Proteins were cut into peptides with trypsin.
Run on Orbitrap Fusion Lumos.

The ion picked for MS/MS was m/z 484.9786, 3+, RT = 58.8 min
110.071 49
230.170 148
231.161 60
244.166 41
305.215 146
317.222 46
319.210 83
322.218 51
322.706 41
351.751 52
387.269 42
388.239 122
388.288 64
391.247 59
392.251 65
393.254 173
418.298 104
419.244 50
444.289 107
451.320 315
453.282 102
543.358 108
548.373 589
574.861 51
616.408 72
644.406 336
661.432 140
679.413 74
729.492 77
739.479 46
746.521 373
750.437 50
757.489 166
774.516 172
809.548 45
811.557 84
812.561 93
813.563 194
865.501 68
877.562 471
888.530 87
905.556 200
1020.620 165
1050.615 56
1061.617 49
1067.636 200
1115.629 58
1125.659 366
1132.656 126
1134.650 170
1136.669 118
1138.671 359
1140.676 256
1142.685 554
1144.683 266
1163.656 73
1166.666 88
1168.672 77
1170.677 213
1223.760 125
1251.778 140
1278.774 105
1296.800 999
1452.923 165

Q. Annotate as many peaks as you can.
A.
| m/z | ion |
|---|---|
| 451.320 | y1 +K[TMTpro] |
| 548.373 | y2 +P |
| 679.413 | y3 +M |
| 231.161 | b1^2 +[TMTpro]-R |
| 661.432 | b3 +VT |
| 774.516 | b4 +I |
| 905.556 | b5 +M |
| 453.282 | b5^2 |
| 388.239 | y4-NH3^2 |
| 543.358 | b2-NH3 |
| 644.406 | b3-NH3 |
| 322.218 | b3-H2O^2 |
| 322.706 | b3-NH3^2 |
| 757.489 | b4-NH3 |
| 888.530 | b5-NH3 |
| 746.521 | a4 |
| 877.562 | a5 |
| 1452.923 | p |
| 305.215 | whole tag |

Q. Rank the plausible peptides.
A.
1. [TMTpro]-RVTIMPK[TMTpro], 99%

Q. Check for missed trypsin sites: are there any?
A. Uncut after R1; total 1.

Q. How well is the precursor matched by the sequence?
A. Calculated m/z 484.9787 implies an error of -0.3 ppm.